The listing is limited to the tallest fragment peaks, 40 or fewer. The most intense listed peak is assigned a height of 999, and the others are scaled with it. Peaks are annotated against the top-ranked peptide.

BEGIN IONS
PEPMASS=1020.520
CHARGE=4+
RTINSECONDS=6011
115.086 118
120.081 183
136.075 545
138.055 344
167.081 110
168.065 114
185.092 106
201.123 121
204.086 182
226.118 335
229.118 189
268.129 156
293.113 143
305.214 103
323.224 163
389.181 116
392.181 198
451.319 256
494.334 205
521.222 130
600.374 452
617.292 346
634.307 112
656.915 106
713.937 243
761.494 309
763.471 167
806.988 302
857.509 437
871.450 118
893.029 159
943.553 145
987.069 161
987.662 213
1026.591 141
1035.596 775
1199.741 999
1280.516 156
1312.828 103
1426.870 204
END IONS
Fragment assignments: {"451.319": "y1 +K(+304.21)", "761.494": "y4 +PGR", "987.662": "y6 +LL", "494.334": "y6^2", "1199.741": "y8 +PD", "600.374": "y8^2", "1312.828": "y9 +I", "656.915": "y9^2", "1426.870": "y10 +N", "713.937": "y10^2", "763.471": "y11^2 +V", "806.988": "y12^2 +S", "857.509": "y13^2 +T", "893.029": "y14^2 +A", "943.553": "y15^2 +T", "987.069": "y16^2 +S", "1035.596": "y17^2 +P", "229.118": "b2 +VE", "392.181": "b3 +Y", "521.222": "b4 +E", "634.307": "b5 +L", "1280.516": "b11", "1026.591": "y17-H2O^2", "201.123": "a2", "167.081": "internal PS-H2O", "185.092": "internal PS", "226.118": "internal PQ", "293.113": "internal EY", "389.181": "internal PQY", "617.292": "internal PQYLD", "136.075": "imm Y", "305.214": "intact tag"}
First choice: VEYELSEEGDEPQYLDLPSTATSVNIPDLLPGRK(+304.21) (confidence 0.99)
Mods: a TMTpro tag on K34
Elemental formula: C174[13C]7H285N41[15N]2O63
Calculated mass: 4078.0595 Da
Share of listed intensity explained: 85%
Backbone bonds with an ion: 18 of 33
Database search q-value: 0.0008
Taxon: Homo sapiens

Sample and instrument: The sample material stems from Homo sapiens. Protease used: trypsin. Spectra were acquired by HCD fragmentation; the instrument was Orbitrap Exploris 480.